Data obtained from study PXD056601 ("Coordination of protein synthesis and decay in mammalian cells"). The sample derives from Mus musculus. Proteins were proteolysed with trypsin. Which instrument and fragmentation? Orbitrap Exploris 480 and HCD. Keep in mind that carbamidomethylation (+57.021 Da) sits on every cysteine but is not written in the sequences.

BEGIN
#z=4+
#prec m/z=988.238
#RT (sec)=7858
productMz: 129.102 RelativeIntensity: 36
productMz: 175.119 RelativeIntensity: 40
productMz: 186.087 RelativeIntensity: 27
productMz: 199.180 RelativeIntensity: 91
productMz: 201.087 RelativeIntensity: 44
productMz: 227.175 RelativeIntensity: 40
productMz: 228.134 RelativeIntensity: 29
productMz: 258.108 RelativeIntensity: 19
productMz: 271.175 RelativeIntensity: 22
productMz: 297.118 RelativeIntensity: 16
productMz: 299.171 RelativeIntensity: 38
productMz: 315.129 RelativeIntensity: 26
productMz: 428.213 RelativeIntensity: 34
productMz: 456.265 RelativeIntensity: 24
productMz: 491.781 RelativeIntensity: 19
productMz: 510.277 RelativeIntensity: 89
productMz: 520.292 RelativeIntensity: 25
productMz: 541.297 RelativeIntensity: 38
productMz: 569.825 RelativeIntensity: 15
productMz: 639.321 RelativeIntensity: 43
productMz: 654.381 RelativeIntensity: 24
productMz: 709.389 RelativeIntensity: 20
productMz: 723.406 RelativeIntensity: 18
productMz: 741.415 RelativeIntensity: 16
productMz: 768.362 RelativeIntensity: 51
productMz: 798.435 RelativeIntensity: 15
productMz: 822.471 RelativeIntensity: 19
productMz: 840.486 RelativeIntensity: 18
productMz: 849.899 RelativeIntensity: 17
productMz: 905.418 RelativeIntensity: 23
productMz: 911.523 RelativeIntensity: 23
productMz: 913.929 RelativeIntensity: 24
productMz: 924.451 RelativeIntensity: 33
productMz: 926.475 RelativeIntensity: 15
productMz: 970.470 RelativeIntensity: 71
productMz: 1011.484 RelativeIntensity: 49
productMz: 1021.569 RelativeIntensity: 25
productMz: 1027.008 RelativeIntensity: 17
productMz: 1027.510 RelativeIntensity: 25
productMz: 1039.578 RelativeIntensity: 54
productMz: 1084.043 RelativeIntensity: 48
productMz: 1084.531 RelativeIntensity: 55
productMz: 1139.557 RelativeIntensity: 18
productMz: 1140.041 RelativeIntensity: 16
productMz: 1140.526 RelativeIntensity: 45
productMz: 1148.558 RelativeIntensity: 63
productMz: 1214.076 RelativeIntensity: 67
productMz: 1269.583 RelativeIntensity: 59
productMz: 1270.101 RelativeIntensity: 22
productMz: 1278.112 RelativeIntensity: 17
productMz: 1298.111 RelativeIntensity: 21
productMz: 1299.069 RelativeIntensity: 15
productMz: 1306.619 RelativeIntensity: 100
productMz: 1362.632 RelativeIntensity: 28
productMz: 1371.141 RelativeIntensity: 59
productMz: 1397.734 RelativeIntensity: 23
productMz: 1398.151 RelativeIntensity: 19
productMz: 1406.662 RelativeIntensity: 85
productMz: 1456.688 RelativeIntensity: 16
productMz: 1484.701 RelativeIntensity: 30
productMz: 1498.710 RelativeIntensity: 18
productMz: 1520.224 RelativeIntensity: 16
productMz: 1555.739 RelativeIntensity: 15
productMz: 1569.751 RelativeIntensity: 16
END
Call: LLGGAELSVAAGVAEGQMENILQEATKEESGVEEPTHR
Reliability: almost certain, 99%
Modifications: none
Molecular formula: C166H273N47O62S
Calculated mass: 3948.9375 Da
Cleavages seen: 28 of 37
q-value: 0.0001
From protein: Phosphatidylinositol-3,5-bisphosphate 3-phosphatase MTMR3 (Mtmr3, Q8K296)
Protein positions: 672-709
Stretches of unproven order: G3-E6, T26-E28, G31-V32, P35-H37
What each peak is: 1306.619 is y23++, 199.180 is a2, 510.277 is y4, 1406.662 is y25++, 970.470 is y17++, 1214.076 is y21++, 1148.558 is y20++, 1371.141 is y24++, 1039.578 is b12, 768.362 is y6, 1011.484 is y9, 1084.043 is y19++, 1140.526 is y10, 201.087 is internal-AE, 639.321 is y5, 175.119 is y1, 227.175 is b2, 299.171 is internal-LGGA, 541.297 is b6, 924.451 is y8, 1484.701 is y27++, 228.134 is internal-NI, 1362.632 is y24-NH3++, 186.087 is internal-GQ, 315.129 is internal-EGQ, 1021.569 is b12-H2O, 1027.510 is y18++ 13C, 654.381 is b7, 913.929 is y16++, 911.523 is b10, 905.418 is y16-NH3++, 1298.111 is y23-NH3++, 1398.151 is y25-NH3++, 822.471 is b9-H2O, 258.108 is internal-QE, 1139.557 is y20-H2O++, 840.486 is b9, 723.406 is b8-H2O, 1498.710 is y13, 1278.112 is y22++, 1027.008 is y18++, 849.899 is y15++, 1140.041 is y20-NH3++, 1520.224 is y28++, 297.118 is internal-EGQ-H2O, 1569.751 is y14, 741.415 is b8, 1555.739 is y29++